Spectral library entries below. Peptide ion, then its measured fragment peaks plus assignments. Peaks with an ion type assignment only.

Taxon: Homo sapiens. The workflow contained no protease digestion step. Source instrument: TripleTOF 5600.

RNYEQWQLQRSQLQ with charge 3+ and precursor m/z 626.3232
130.049|300 (y1-NH3)
136.075|239 (b2²⁺)
147.076|557 (y1)
159.090|610 (imm(W))
254.125|115 (b2-NH3)
258.105|91 (int EQ)
260.160|398 (y2)
315.145|140 (int QW)
406.223|96 (a3)
434.207|125 (b3)
563.263|460 (b4)
613.348|165 (y5-H2O)
631.349|206 (y5)
663.322|136 (a5)
691.320|1000 (b5)
741.403|143 (y6-H2O)
759.410|314 (y6)
795.409|302 (y12-NH3²⁺)
809.427|108 (b12²⁺)
849.397|206 (a6)
865.946|138 (b13²⁺)
872.494|497 (y7)
877.389|430 (b6)
983.524|98 (y8-NH3)
1000.555|100 (y8)
1005.460|128 (b7)
1118.562|144 (b8)
1402.703|239 (b10)
1472.718|142 (b11-NH3)
1489.675|207 (b11)
1589.764|340 (y12-NH3)
1600.755|170 (b12-NH3)
1617.785|780 (b12)
1702.851|236 (y13-H2O)
1702.878|591 (a13)
1730.868|580 (b13)
How sure: confident

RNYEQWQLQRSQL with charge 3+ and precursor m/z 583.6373
136.076|178 (b2²⁺)
159.091|582 (imm(W))
406.219|104 (a3)
434.218|269 (b3)
486.276|109 (y4-NH3)
503.296|149 (y4)
535.263|383 (a4)
559.772|120 (b8²⁺)
563.256|652 (b4)
614.317|182 (y5-NH3)
631.356|792 (y5)
658.337|231 (y10²⁺)
663.327|293 (a5)
674.300|98 (b5-NH3)
691.319|743 (b5)
727.413|163 (y6-NH3)
744.438|943 (y6)
745.366|829 (b11²⁺)
800.889|134 (b12-NH3²⁺)
849.400|150 (a6)
855.468|193 (y7-NH3)
872.486|263 (y7)
877.397|348 (b6)
977.469|126 (a7)
1005.454|526 (b7)
1402.723|190 (b10)
1617.786|1000 (b12)
How sure: confident